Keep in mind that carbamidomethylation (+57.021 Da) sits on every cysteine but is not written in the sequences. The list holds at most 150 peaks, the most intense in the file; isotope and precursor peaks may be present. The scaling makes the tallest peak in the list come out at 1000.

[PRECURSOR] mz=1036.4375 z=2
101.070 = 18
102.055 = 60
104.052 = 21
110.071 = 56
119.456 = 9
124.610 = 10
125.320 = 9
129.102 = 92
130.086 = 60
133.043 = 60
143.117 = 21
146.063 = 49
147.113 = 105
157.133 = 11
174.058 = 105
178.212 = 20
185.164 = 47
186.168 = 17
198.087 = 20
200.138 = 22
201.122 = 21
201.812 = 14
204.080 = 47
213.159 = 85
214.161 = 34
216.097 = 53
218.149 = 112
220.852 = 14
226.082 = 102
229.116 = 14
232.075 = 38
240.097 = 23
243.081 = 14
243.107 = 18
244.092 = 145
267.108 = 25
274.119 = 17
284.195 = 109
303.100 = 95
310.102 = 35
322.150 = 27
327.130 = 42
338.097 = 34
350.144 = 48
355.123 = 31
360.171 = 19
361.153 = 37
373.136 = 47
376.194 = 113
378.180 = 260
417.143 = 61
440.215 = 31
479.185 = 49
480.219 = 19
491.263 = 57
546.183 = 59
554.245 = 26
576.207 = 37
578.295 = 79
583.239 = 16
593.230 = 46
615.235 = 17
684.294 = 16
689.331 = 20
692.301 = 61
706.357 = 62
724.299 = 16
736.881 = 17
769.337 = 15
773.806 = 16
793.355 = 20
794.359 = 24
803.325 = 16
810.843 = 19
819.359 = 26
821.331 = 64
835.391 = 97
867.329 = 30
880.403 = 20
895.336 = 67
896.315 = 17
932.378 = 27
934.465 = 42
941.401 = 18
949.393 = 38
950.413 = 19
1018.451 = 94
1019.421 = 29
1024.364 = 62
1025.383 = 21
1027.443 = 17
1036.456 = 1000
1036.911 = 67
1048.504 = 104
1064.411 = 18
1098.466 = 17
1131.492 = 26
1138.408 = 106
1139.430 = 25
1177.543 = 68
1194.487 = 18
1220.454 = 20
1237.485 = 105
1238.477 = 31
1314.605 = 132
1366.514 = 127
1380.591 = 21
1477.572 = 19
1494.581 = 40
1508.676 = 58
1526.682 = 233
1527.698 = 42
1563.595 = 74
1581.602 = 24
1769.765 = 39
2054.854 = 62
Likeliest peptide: [Acetyl]-MENEPDHENVEQSLCAK 99%
Mods: acetylation on the N-terminus | Precursor error: -0.9 ppm | Matched intensity: 58% | Bond coverage: 15 of 16 | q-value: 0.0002 | Stretches of unproven order: P5-D6
Peak annotations: y1 +K 147.11, y2 +A 218.15, y3 +C 378.18, y4 +L 491.26, y5 +S 578.30, y6 +Q 706.36, y7 +E 835.39, y8 +V 934.47, y9 +N 1048.50, y10 +E 1177.54, y11 +H 1314.61, y13 +PD 1526.68, y15 +NE 1769.77, b1 +[Acetyl]-M 174.06, b2 +E 303.10, b3 +N 417.14, b4 +E 546.18, b8 1024.36, b9 +N 1138.41, b10 +V 1237.49, b11 +E 1366.51, b12 +Q 1494.58, b13 +S 1581.60, y1-H2O 129.10, y1-NH3 130.09, y2-H2O 200.14, y2-NH3 201.12, y3-H2O 360.17, y3-NH3 361.15, y6-NH3 689.33, y13-H2O 1508.68, y14-H2O++ 819.36, y16-NH3++ 941.40, b10-NH3 1220.45, b13-H2O 1563.60, a1 146.06, precursor-H2O++ 1027.44, int(QS-H2O) 198.09, int(CA-CO) 204.08, int(QS) 216.10, int(EN-H2O) 226.08, int(VE) 229.12, int(CA) 232.08, int(EN) 244.09, int(HE) 267.11, int(LC) 274.12, int(PDH) 350.14, int(ENE-H2O) 355.12, int(ENE) 373.14, int(EPDH) 479.19, int(HENV) 480.22, int(PDHEN) 593.23, int(PDHENV) 692.30, imm(Q) 101.07, imm(E) 102.06, imm(M) 104.05, imm(H) 110.07, imm(C(cam)) 133.04, y13 iso1 1527.70

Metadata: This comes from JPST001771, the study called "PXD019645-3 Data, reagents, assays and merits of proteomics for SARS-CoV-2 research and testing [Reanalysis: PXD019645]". Sample details: material: cells. Peptides were generated by digestion with trypsin. Instrument: Orbitrap Fusion Lumos.